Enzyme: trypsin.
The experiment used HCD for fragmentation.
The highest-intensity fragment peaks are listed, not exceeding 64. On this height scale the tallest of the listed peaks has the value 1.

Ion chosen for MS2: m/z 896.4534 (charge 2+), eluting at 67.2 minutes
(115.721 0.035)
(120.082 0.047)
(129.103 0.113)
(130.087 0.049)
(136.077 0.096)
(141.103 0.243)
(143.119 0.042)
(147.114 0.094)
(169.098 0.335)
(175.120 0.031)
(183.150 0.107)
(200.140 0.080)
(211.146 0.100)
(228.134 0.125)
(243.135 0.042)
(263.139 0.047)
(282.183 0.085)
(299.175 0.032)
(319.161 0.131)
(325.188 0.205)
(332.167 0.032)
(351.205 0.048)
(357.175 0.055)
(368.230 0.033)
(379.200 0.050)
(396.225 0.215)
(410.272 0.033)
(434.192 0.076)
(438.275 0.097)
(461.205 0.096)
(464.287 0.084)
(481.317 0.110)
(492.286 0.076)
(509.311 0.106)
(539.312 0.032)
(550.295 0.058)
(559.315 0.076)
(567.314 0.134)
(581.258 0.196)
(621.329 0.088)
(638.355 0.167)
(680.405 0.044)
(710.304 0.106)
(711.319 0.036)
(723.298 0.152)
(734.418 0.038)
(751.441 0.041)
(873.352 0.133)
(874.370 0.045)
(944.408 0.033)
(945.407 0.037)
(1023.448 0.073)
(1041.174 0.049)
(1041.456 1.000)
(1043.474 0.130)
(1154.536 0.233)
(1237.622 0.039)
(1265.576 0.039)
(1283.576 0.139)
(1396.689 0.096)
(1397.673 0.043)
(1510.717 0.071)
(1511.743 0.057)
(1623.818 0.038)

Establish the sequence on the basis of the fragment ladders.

The neutral mass calculated from the precursor m/z 896.4534 and charge 2+ is 1790.892 Da.

The y series is read from the C-terminus and starts from water plus a proton (19.018):
y1 147.114: +128.096 = K
y3 319.161: +172.047 = tentatively D + G, order unknown
y4 434.192: +115.031 = D
y5 581.258: +147.066 = F
y6 710.304: +129.046 = E
y8 944.408: +234.104 = tentatively A + Y, or F + S, or H + P, order unknown
y9 1041.456: +97.048 = P
y10 1154.536: +113.080 = L/I
y11 1283.576: +129.040 = E
y13 1510.717: +227.141 = tentatively A + R, or L/I + N, or Q + V, order unknown
y14 1623.818: +113.101 = L/I
MH+ - last y ion: 168.08 = tentatively A + P, order unknown

Series: b; read from: N-terminus; start: a proton (1.007):
b2 169.098: +168.091 = tentatively A + P, order unknown
b3 282.183: +113.085 = L/I
b4 396.225: +114.042 = N
b5 509.311: +113.086 = L/I
b6 638.355: +129.044 = E
b7 751.441: +113.086 = L/I

Reading, N- to C-terminus: <168.091>LNLELP<234.104>EFD<172.047>K (unresolved stretches are given as masses). Leu and Ile weigh the same, so both are written L.

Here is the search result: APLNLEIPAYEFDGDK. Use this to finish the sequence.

Gap 168.091 -> AP (168.090)
Gap 234.104 -> AY (234.100)
Gap 172.047 -> GD (172.048)
Total: 1790.873 Da calculated, 1790.892 Da from the precursor.

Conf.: highly likely, 90%
Peaks accounted for: y9 = 1041.456, b2 = 169.098, a2 = 141.103, y10 = 1154.536, b4 = 396.225, int. PLN = 325.188, y5 = 581.258, b6 = 638.355, int. PAYEFD = 723.298, y11 = 1283.576, int. PLNLE = 567.314, y3 = 319.161, int. LN = 228.134, y1-H2O = 129.103, a5 = 481.317, int. PL-CO = 183.150, y6 = 710.304, b5 = 509.311, int. PL = 211.146, int. PLNL = 438.275, Y immonium = 136.077, int. PAYE = 461.205, y12 = 1396.689, y1 = 147.114, b6-NH3 = 621.329, b3 = 282.183, int. LN-CO = 200.140, b5-NH3 = 492.286, y4 = 434.192, y9-H2O = 1023.448, y13 = 1510.717, b4-NH3 = 379.200, y1-NH3 = 130.087, F immonium = 120.082, int. PLNLEI = 680.405, int. LE = 243.135, b7 = 751.441, y11-H2O = 1265.576, b7-NH3 = 734.418, y14 = 1623.818, y8 iso1 = 945.407, y8 = 944.408, a4 = 368.230